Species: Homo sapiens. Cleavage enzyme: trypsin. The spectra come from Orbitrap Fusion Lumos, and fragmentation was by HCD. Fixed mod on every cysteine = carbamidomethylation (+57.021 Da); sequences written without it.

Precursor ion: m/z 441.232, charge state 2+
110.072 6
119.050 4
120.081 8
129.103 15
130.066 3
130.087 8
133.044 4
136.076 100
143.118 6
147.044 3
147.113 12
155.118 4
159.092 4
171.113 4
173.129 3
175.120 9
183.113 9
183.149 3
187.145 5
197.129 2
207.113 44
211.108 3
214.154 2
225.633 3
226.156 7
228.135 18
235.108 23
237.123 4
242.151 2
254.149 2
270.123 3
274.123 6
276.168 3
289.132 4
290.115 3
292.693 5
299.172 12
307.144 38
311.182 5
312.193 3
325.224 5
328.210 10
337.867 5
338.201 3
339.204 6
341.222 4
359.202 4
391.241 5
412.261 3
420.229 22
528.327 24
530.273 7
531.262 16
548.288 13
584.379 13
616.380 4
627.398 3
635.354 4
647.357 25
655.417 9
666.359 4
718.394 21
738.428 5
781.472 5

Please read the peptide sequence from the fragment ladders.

The precursor at m/z 441.232, charge 2+, has a neutral mass of 880.449 Da.

y ions read from the C-terminal end; the starting point is water plus a proton (19.018):
y1 147.113: +128.095 = K
y2 307.144: +160.031 = C(+57.02)
y3 420.229: +113.085 = L/I
y4 548.288: +128.059 = Q
y5 647.357: +99.069 = V
y6 718.394: +71.037 = A
Mass difference, last y ion to MH+: 163.06 = Y

YAVQICK matches; calculated mass 880.448 Da. Caveat: nothing in these steps tells L from I.

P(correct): 0.99
Ions assigned: 129.103 y1-18; 130.087 y1-17; 133.044 immonium C(cam); 136.076 immonium Y; 143.118 internal AV-28; 147.113 y1; 171.113 internal AV; 207.113 a2; 214.154 internal QI-28; 235.108 b2; 242.151 internal QI; 274.123 internal IC; 289.132 y2-18; 290.115 y2-17; 307.144 y2; 341.222 internal VQI; 420.229 y3; 530.273 y4-18; 531.262 y4-17; 548.288 y4; 647.357 y5; 718.394 y6
Probably mixed in: AGVAPLQVK [z=2] - 228.135 b3; 299.172 b4; 584.379 y5; 655.417 y6